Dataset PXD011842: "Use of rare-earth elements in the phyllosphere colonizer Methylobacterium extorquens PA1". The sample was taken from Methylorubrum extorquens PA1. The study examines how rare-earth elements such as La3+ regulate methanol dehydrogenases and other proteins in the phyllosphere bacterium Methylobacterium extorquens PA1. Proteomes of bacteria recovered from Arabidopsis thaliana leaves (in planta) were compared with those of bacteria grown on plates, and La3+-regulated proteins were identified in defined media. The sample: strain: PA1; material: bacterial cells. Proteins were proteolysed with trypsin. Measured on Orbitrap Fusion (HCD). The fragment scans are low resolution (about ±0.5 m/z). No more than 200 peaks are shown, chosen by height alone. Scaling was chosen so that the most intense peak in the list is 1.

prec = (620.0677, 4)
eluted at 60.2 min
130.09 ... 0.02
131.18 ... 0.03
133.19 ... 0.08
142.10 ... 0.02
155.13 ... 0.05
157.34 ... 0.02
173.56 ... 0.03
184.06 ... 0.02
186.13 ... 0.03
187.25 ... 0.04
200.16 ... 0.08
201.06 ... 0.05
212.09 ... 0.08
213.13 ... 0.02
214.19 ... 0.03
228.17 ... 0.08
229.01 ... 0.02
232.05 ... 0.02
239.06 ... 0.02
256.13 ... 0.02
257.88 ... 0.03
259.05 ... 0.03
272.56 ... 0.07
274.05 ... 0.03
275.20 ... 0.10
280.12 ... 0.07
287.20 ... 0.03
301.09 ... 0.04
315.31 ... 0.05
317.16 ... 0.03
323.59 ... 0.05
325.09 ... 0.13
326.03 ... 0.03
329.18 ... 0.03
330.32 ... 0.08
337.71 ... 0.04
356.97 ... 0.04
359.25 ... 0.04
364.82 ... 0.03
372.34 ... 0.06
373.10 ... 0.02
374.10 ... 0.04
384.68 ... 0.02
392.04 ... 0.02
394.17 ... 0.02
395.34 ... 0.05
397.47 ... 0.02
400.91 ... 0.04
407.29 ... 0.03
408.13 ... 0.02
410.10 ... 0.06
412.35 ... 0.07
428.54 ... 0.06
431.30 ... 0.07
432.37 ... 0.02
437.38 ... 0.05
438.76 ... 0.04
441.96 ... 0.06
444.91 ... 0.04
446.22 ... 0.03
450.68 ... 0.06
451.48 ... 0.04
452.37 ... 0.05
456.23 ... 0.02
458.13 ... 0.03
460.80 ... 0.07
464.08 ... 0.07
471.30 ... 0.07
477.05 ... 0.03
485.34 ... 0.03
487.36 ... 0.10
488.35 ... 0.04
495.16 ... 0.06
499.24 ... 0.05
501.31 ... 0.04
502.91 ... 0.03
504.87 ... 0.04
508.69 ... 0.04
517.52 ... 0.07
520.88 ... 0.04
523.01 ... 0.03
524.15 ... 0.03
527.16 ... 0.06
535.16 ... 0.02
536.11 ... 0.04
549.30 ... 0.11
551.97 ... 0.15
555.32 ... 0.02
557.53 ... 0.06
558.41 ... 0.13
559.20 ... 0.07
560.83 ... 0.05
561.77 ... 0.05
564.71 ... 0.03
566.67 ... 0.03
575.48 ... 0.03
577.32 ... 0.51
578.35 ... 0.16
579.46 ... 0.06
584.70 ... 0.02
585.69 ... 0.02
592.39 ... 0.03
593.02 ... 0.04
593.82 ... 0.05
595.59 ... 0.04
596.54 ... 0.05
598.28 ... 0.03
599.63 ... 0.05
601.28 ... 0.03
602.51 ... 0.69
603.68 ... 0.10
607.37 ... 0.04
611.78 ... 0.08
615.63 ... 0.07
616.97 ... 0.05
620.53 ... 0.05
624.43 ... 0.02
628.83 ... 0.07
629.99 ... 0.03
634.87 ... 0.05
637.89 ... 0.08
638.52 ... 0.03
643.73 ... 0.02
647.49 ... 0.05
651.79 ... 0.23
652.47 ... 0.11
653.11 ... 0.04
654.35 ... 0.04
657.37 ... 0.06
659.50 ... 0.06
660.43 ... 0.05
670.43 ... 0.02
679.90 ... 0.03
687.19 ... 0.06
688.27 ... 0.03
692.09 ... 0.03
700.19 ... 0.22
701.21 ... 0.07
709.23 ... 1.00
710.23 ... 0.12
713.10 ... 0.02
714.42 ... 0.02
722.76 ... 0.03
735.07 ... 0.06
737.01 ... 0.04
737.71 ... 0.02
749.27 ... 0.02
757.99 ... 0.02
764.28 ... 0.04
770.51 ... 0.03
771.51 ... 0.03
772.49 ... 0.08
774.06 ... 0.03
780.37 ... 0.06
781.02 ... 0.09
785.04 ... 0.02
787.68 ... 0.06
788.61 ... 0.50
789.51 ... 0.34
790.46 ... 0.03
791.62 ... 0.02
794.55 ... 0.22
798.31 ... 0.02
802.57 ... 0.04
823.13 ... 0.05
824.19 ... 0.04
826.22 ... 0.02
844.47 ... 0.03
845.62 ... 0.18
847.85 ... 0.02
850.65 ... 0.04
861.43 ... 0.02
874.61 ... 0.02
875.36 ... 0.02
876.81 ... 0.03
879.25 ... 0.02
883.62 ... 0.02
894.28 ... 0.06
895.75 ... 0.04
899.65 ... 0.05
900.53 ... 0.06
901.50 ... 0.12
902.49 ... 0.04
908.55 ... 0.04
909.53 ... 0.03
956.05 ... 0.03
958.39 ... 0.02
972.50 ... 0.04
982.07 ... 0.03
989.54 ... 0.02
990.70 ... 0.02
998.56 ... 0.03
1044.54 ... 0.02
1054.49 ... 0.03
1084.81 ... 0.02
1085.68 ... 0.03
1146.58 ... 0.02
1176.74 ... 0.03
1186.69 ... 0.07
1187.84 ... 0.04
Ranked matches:
* C[+57.0215]RFLPNLC[+57.0215]NVTLQSDTLNRR (prob. 99%)
PTMs: carbamidomethylation on C1 and carbamidomethylation on C8; Theoretical neutral mass: 2476.2427 Da; Cleavages seen: 11 of 19; Precursor neutral mass: 2476.242 Da; Order not fixed by the main ion series: C1-R2, F3-L4, P5-N6, Q13-D15, L17-R20
Matched peaks: y(4) (558.41), y(5) (659.50), y(5)^2 (330.32), y(8) (989.54), y(9)^2 (551.97), y(10)^2 (602.51), y(11)^2 (651.79), y(12)^2 (709.23), y(14)^2 (845.62), b(2) (317.16), b(4) (577.32), b(7) (901.50), y(12)-H2O^2 (700.19), a(1) (133.19), a(4) (549.30), b(6) or y(13)^2 (788.61), b(4)+i (578.35)